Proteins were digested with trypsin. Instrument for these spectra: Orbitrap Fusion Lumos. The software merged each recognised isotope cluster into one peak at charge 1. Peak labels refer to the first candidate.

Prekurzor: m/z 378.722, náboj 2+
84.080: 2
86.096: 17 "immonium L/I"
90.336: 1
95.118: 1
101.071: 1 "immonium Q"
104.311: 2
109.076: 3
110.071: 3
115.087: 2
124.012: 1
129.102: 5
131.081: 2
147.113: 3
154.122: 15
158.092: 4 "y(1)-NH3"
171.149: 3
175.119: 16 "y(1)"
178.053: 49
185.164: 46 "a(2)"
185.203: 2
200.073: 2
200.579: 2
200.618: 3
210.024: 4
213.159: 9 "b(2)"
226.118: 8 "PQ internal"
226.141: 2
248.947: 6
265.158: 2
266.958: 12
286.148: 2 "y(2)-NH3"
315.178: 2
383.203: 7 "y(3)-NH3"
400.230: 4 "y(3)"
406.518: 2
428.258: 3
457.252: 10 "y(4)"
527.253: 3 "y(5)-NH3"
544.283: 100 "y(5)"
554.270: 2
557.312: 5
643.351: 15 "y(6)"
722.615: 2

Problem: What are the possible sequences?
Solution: {"LVSGPQR": "95%"}

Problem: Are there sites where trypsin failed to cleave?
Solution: Count: 0.